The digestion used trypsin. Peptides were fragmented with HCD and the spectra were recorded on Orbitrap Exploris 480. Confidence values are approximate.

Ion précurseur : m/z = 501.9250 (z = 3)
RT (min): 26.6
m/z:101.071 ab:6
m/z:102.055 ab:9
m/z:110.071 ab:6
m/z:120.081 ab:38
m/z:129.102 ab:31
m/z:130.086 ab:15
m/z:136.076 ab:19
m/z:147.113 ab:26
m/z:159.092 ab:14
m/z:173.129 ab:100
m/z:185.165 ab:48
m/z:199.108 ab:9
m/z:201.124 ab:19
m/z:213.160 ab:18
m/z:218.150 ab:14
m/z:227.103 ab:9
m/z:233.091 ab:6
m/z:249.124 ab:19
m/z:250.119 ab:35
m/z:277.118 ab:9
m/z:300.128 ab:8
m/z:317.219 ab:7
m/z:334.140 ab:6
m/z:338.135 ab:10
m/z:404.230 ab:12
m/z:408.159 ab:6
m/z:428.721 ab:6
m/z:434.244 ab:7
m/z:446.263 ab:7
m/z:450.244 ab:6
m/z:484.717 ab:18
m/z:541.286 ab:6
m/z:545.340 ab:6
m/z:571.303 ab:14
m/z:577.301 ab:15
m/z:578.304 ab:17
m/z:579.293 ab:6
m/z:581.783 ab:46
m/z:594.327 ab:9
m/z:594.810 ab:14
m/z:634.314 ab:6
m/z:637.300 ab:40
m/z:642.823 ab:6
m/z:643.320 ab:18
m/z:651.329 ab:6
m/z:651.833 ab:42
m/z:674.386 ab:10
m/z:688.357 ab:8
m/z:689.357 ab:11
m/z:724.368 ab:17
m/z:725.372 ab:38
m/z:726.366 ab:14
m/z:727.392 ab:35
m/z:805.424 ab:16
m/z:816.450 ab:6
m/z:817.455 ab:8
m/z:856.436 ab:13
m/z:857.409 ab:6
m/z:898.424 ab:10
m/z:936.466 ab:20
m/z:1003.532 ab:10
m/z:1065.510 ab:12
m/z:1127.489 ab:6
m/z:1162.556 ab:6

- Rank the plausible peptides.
  LVEPEMMERIEK - almost certain

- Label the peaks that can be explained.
  102.055: immonium E; 129.102: y1-H2O; 130.086: y1-NH3; 147.113: y1; 185.165: a2; 213.160: b2; 545.340: y4; 581.783: y9++; 637.300: y10-H2O++; 674.386: y5; 805.424: y6; 936.466: y7; 1065.510: y8; 1162.556: y9
Probably mixed in: SLNGQWKFHWAK (3+), giving 201.124: b2; 218.150: y2; 404.230: y3; 541.286: y4; 688.357: y5; 816.450: y6